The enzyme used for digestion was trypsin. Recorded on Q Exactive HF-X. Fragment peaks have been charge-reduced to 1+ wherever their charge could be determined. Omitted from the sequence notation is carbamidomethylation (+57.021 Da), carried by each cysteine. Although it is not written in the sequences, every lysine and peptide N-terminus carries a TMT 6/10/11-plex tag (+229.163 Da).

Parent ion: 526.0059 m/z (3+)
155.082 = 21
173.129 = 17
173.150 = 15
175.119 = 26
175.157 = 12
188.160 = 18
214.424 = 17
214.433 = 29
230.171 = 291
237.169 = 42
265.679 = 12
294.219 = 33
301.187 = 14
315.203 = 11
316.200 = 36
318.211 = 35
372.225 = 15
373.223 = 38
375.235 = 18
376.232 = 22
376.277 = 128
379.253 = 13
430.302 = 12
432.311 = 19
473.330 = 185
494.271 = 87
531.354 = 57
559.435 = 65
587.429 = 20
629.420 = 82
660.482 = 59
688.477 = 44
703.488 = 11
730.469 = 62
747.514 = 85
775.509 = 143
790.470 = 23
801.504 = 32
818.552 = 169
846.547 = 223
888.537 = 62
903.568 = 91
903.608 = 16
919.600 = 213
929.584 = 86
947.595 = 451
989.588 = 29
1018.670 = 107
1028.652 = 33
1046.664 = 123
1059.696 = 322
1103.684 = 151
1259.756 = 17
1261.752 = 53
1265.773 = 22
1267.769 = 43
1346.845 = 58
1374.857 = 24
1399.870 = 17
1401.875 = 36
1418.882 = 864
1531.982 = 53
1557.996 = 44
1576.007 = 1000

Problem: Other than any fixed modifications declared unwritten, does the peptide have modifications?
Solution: No reportable modification.

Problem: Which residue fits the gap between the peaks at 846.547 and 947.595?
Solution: Here the gap is 101.048, a match for threonine (T) with its residue mass of 101.048.

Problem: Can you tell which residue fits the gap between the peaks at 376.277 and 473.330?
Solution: With a residue mass of 97.053, proline (P) matches the gap of 97.053.

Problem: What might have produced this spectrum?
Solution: KTSATVGPK - almost certain

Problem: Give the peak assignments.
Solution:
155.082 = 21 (?)
173.129 = 17 (?)
173.150 = 15 (?)
175.119 = 26 (?)
175.157 = 12 (?)
188.160 = 18 (?)
214.424 = 17 (?)
214.433 = 29 (?)
230.171 = 291 (tag ion)
237.169 = 42 (y(2) 2+)
265.679 = 12 (y(3) 2+)
294.219 = 33 (b(1) 2+)
301.187 = 14 (?)
315.203 = 11 (?)
316.200 = 36 (?)
318.211 = 35 (?)
372.225 = 15 (?)
373.223 = 38 (?)
375.235 = 18 (?)
376.232 = 22 (?)
376.277 = 128 (y(1))
379.253 = 13 (b(3)-H2O 2+)
430.302 = 12 (?)
432.311 = 19 (?)
473.330 = 185 (y(2))
494.271 = 87 (?)
531.354 = 57 (?)
559.435 = 65 (a(1))
587.429 = 20 (b(1))
629.420 = 82 (y(4))
660.482 = 59 (a(2))
688.477 = 44 (b(2))
703.488 = 11 (?)
730.469 = 62 (y(5))
747.514 = 85 (a(3))
775.509 = 143 (b(3))
790.470 = 23 (?)
801.504 = 32 (y(6))
818.552 = 169 (a(4))
846.547 = 223 (b(4))
888.537 = 62 (y(7))
903.568 = 91 (?)
903.608 = 16 (?)
919.600 = 213 (a(5))
929.584 = 86 (b(5)-H2O)
947.595 = 451 (b(5))
989.588 = 29 (y(8))
1018.670 = 107 (a(6))
1028.652 = 33 (b(6)-H2O)
1046.664 = 123 (b(6))
1059.696 = 322 (?)
1103.684 = 151 (b(7))
1259.756 = 17 (?)
1261.752 = 53 (?)
1265.773 = 22 (?)
1267.769 = 43 (?)
1346.845 = 58 (?)
1374.857 = 24 (?)
1399.870 = 17 (?)
1401.875 = 36 (?)
1418.882 = 864 (?)
1531.982 = 53 (?)
1557.996 = 44 (?)
1576.007 = 1000 (prec)

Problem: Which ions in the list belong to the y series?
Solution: y1, y2, y3, y4, y5, y6, y7 and y8.

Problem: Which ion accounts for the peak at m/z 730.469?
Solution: m/z: 730.469 | Ion: y(5) | Description: the last 5 residues (TVGPK), charge 1+

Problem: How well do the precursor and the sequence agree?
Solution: The calculated m/z is 526.0061, so the error is -0.4 ppm.